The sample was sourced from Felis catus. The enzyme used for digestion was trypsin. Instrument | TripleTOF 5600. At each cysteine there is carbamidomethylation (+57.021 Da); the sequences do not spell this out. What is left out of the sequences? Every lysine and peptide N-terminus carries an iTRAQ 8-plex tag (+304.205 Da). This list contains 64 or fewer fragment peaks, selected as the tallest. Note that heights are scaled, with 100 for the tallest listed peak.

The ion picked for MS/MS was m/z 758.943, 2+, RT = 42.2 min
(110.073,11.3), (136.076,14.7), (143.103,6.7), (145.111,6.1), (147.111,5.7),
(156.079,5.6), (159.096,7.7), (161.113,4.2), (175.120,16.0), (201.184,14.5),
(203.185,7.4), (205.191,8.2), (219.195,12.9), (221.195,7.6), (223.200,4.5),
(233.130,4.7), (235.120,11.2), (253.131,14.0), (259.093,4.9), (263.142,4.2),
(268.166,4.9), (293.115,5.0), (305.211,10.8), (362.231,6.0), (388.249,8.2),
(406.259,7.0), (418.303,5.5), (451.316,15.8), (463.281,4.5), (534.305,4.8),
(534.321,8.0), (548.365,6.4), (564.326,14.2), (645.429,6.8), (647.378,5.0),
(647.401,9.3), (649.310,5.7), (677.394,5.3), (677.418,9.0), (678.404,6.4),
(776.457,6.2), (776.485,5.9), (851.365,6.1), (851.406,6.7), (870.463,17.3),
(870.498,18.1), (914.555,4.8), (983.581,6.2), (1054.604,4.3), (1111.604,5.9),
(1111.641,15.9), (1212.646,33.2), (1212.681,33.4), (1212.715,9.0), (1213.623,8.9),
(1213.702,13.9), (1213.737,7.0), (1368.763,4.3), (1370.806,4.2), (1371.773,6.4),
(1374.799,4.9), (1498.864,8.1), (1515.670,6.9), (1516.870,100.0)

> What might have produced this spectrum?
TGALPVAWLER (0.99)

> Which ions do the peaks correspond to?
  175.12 y1
  305.21 cleaved tag
  406.26 b1
  463.28 b2
  534.32 b3
  647.40 b4
  870.50 y7
  914.56 b7
  983.58 y8
  1054.60 y9
  1111.64 y10
  1213.74 b9

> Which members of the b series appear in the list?
b1, b2, b3, b4, b7 and b9.

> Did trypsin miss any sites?
No, none.